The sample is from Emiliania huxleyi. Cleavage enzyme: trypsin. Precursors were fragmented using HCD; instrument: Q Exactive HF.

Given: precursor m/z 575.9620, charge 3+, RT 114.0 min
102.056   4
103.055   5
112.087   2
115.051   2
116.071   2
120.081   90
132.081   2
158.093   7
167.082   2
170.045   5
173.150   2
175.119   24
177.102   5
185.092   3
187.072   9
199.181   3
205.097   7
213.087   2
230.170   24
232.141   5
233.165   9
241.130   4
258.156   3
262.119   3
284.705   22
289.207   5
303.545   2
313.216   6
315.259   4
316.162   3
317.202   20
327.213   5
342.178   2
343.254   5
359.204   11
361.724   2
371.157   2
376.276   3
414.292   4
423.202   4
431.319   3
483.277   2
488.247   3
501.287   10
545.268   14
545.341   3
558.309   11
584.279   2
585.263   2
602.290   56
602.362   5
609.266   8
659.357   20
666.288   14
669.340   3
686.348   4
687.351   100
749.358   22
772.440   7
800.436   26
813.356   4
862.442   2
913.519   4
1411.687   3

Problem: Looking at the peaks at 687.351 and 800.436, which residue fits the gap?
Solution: For a gap of 113.085, the match is leucine or isoleucine (L/I), with residue mass 113.084.

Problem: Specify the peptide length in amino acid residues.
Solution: 14 residues in total.

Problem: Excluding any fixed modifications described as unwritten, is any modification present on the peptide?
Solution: Yes. Modification entry: a TMT 6/10/11-plex tag on the N-terminus and oxidation on M13.

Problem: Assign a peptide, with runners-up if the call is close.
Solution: [TMT6plex]-SPSGEIIFGGETM[Oxidation]R
P(correct): 99%
Other candidates: none found

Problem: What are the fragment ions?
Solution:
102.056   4 immonium E
103.055   5 n/a
112.087   2 immonium R-NH3
115.051   2 internal GG
116.071   2 n/a
120.081   90 immonium F
132.081   2 n/a
158.093   7 y1-NH3
167.082   2 internal PS-H2O
170.045   5 n/a
173.150   2 n/a
175.119   24 y1
177.102   5 internal FG-CO
185.092   3 internal PS
187.072   9 internal GE
199.181   3 n/a
205.097   7 internal FG
213.087   2 n/a
230.170   24 cleaved tag
232.141   5 n/a
233.165   9 n/a
241.130   4 n/a
258.156   3 y2-CH4SO
262.119   3 internal FGG
284.705   22 n/a
289.207   5 a1
303.545   2 n/a
313.216   6 n/a
315.259   4 n/a
316.162   3 n/a
317.202   20 b1
327.213   5 n/a
342.178   2 n/a
343.254   5 n/a
359.204   11 y3-CH4SO
361.724   2 n/a
371.157   2 internal PSGE
376.276   3 n/a
414.292   4 n/a
423.202   4 y3
431.319   3 n/a
483.277   2 b3-H2O
488.247   3 y4-CH4SO
501.287   10 b3
545.268   14 y5-CH4SO
545.341   3 n/a
558.309   11 b4
584.279   2 n/a
585.263   2 n/a
602.290   56 y6-CH4SO
602.362   5 n/a
609.266   8 y5
659.357   20 a5
666.288   14 y6
669.340   3 b5-H2O
686.348   4 n/a
687.351   100 b5
749.358   22 y7-CH4SO
772.440   7 a6
800.436   26 b6
813.356   4 y7
862.442   2 y8-CH4SO
913.519   4 b7
1411.687   3 n/a

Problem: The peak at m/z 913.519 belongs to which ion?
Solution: At m/z 913.519 the ion is b7, which denotes the first 7 residues (SPSGEII), charge 1+.